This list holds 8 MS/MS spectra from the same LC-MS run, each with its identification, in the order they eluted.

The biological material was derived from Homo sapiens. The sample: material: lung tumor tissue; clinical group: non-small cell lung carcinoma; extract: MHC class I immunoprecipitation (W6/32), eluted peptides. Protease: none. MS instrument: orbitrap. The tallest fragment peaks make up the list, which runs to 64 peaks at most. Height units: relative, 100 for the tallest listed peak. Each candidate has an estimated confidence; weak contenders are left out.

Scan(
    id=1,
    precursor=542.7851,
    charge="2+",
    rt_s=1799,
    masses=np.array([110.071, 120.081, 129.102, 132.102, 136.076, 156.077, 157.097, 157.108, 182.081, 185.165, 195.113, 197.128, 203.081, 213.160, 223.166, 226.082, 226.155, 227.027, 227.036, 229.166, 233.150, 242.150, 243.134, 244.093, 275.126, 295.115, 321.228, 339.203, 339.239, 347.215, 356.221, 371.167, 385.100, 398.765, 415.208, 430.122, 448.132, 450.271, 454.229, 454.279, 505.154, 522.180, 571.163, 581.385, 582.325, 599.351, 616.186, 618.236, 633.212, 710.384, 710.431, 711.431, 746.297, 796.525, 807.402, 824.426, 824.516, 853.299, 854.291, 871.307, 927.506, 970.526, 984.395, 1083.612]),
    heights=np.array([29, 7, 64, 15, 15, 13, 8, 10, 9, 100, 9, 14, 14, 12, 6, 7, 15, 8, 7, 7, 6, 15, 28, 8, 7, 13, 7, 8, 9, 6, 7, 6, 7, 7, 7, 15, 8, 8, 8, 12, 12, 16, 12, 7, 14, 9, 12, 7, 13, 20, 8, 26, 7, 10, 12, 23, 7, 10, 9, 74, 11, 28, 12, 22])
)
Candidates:
1) KPLQDQNEL, almost certain, 99%
Calculated monoisotopic mass: 1083.5560 Da | From protein: Splicing factor 3A subunit 3 (SF3A3, Q12874)
Peak assignments: 132.10 y1, 226.16 b2, 243.13 y2-H2O, 321.23 b3-H2O, 339.24 b3, 450.27 b4-NH3, 582.33 b5, 710.38 b6, 807.40 b7-NH3, 824.43 b7

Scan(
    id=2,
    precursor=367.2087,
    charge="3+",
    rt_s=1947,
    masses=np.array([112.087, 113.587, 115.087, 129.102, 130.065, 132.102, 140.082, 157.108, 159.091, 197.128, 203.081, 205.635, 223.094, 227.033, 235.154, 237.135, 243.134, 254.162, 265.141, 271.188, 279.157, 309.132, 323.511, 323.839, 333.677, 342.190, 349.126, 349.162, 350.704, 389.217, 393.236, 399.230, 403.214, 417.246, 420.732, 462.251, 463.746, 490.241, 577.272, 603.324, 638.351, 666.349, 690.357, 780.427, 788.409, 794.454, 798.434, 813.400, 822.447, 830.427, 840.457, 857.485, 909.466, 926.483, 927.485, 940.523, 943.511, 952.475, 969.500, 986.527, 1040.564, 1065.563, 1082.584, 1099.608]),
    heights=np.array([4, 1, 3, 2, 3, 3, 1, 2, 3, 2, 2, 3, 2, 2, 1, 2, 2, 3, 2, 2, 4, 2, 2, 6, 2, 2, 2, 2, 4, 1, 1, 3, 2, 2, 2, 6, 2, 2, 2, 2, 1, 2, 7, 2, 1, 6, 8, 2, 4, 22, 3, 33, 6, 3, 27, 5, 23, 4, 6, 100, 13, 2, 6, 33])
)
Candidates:
1) RPRSWREL, almost certain, 99%
Calculated monoisotopic mass: 1098.6047 Da
Peak assignments: 112.09 immonium R-NH3, 132.10 y1, 159.09 immonium W, 205.64 b3^2, 237.14 b2-NH3, 243.13 y2-H2O, 254.16 b2, 333.68 b5-NH3^2, 342.19 b5^2, 393.24 b3-NH3, 417.25 y3, 463.75 y7-NH3^2, 603.32 y4, 666.35 b5-NH3, 690.36 y5, 822.45 b6-NH3, 926.48 y7-NH3, 943.51 y7, 1099.61 precursor

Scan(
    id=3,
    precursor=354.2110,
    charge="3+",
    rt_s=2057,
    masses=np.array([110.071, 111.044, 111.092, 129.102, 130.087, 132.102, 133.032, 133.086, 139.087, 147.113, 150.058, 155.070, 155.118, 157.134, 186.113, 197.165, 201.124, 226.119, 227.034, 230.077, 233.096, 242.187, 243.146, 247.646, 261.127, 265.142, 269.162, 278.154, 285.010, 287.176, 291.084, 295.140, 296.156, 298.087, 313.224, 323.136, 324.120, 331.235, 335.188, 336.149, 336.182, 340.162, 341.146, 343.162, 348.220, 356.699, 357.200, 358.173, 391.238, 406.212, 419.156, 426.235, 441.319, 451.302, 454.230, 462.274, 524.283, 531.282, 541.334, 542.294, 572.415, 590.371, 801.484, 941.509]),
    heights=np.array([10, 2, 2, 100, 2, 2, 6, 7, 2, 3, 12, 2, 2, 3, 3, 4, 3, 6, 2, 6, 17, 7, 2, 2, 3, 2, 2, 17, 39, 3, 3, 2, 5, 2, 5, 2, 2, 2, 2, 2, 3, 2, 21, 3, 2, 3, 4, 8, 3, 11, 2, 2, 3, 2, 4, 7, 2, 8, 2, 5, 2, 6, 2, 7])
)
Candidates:
1) KNDLKALKM, almost certain, 99%
Calculated monoisotopic mass: 1059.6111 Da | From protein: Deoxynucleotidyltransferase terminal-interacting protein 2 (DNTTIP2, Q5QJE6)
Peak assignments: 150.06 y1, 226.12 b2-NH3, 243.15 b2, 261.13 y2-NH3, 278.15 y2, 287.18 y5-NH3^2, 313.22 internal LKA, 340.16 b3-H2O, 341.15 b3-NH3, 343.16 internal NDL, 358.17 b3, 391.24 y3, 441.32 internal KALK, 454.23 b4-NH3, 462.27 y4, 590.37 y5

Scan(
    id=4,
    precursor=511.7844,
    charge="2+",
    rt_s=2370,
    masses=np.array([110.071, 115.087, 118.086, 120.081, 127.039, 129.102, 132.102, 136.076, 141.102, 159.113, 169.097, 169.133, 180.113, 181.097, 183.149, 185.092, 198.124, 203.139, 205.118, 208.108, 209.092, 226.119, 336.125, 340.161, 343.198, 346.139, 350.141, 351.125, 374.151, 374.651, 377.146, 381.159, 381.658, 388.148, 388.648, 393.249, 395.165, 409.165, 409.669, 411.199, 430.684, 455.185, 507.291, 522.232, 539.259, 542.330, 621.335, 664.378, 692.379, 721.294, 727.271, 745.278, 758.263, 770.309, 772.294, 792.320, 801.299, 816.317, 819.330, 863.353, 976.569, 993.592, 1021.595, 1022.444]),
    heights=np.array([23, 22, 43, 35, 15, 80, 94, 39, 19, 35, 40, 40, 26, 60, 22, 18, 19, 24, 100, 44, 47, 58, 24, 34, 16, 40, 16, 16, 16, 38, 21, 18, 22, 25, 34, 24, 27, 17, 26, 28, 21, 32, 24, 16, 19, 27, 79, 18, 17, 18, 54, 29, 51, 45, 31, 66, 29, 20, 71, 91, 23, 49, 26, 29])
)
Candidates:
1) APLPQNAQAL, highly likely, 90%
Calculated monoisotopic mass: 1021.5556 Da | From protein: Histone deacetylase 4 (HDAC4, P56524)
Peak assignments: 132.10 y1, 141.10 a2, 169.10 b2, 203.14 y2, 507.29 b5, 621.34 b6, 664.38 a7, 692.38 b7

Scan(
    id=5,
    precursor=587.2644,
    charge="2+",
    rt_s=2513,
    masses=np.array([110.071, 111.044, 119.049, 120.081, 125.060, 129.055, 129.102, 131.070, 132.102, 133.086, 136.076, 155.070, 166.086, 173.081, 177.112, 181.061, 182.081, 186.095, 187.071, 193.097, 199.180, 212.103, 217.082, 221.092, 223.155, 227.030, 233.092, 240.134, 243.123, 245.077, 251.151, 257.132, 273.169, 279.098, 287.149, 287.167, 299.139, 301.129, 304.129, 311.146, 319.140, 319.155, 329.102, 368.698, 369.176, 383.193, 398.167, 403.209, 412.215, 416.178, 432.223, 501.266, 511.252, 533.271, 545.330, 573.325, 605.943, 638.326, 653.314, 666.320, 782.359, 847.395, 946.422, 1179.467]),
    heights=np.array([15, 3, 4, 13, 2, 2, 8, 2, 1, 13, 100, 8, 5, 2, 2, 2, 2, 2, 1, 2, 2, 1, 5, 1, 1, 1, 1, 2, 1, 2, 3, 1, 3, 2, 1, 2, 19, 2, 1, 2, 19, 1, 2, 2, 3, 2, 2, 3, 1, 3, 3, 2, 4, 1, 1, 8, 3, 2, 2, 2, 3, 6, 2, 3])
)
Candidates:
1) YYGEQTLHY, almost certain, 99%
Calculated monoisotopic mass: 1172.5138 Da | From protein: Eukaryotic translation initiation factor 2A (EIF2A, Q9BY44)
Peak assignments: 110.07 immonium H, 136.08 immonium Y, 182.08 y1, 187.07 internal GE, 193.10 internal YG-CO, 221.09 internal YG, 223.16 internal LH-CO, 251.15 internal LH, 299.14 a2, 301.13 y2-H2O, 319.14 y2, 416.18 internal GEQT, 432.22 y3, 533.27 y4, 847.40 y7

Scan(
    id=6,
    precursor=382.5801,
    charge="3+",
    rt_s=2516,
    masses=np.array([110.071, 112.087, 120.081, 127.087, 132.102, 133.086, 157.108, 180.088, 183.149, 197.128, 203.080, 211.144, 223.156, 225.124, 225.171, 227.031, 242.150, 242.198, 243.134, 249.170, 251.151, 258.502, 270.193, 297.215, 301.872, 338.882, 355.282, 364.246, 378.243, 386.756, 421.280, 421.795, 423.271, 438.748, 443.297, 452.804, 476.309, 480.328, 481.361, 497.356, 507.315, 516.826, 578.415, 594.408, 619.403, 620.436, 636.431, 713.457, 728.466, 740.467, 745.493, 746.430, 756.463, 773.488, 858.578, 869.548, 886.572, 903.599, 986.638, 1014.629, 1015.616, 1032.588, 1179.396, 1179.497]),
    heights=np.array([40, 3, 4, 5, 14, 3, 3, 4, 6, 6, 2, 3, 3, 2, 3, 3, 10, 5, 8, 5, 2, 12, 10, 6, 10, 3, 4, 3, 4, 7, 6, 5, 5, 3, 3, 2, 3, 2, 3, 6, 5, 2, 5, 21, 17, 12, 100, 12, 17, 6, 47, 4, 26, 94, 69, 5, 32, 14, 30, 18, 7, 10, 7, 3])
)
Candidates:
1) RIIPRHLQL, almost certain, 99%
Calculated monoisotopic mass: 1144.7193 Da
Peak assignments: 110.07 immonium H, 112.09 immonium R-NH3, 127.09 b2-NH3^2, 132.10 y1, 183.15 internal IP-CO, 211.14 internal IP, 223.16 internal HL-CO, 242.15 y2-H2O, 242.20 a2, 243.13 y2-NH3, 251.15 internal HL, 270.19 b2, 355.28 a3, 378.24 b6-H2O^2, 480.33 b4, 619.40 b5-NH3, 636.43 b5, 745.49 a6, 746.43 y6-NH3, 756.46 b6-NH3, 773.49 b6, 858.58 a7, 869.55 b7-NH3, 886.57 b7, 986.64 a8, 1014.63 b8

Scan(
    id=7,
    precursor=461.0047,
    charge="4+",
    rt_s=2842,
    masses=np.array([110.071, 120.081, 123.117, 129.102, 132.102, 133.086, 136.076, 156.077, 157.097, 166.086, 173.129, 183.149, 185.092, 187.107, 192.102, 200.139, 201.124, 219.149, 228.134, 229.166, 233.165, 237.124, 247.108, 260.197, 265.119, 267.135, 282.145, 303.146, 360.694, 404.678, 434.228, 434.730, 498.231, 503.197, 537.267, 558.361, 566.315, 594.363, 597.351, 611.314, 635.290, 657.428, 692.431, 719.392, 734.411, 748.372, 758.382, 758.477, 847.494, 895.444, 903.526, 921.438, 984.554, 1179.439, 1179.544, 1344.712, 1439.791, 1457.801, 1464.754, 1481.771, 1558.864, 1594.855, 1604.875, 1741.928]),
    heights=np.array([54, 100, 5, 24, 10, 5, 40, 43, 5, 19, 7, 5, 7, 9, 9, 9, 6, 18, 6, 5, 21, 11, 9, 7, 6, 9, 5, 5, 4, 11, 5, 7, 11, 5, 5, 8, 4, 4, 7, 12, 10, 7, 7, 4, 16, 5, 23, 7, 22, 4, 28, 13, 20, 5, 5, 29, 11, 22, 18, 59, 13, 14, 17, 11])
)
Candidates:
1) VFLPREDHLFRKFH, almost certain, 99%
Calculated monoisotopic mass: 1839.9897 Da | From protein: HLA class II histocompatibility antigen, DR alpha chain (HLA-DRA, P01903)
Peak assignments: 110.07 immonium H, 120.08 immonium F, 156.08 y1, 219.15 a2, 303.15 y2, 498.23 internal PRED, 635.29 internal PREDH, 734.41 y5, 748.37 internal PREDHL, 847.49 y6, 984.55 y7, 1464.75 y11-NH3, 1481.77 y11, 1594.86 y12, 1741.93 y13

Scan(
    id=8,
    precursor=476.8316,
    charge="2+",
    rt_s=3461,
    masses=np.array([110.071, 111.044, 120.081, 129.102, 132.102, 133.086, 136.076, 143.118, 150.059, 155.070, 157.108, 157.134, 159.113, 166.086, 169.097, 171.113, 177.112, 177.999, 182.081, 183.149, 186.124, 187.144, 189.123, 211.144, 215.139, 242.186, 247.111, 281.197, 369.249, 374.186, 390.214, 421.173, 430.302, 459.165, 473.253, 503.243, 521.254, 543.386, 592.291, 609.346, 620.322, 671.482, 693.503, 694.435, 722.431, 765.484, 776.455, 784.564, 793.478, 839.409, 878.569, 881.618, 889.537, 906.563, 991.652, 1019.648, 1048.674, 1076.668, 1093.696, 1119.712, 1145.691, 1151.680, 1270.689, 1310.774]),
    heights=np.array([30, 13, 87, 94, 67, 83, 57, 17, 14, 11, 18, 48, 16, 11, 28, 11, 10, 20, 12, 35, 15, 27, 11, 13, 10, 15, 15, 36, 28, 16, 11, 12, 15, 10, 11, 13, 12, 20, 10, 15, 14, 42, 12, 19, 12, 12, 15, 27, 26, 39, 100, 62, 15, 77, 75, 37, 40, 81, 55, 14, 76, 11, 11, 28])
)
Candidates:
1) APLKIKLGL, highly likely, 90%
Calculated monoisotopic mass: 951.6481 Da | From protein: Chromodomain-helicase-DNA-binding protein 3 (CHD3, Q12873)
Peak assignments: 132.10 y1, 169.10 b2, 171.11 y2-H2O, 189.12 y2, 430.30 y4, 543.39 y5, 671.48 y6, 784.56 y7, 881.62 y8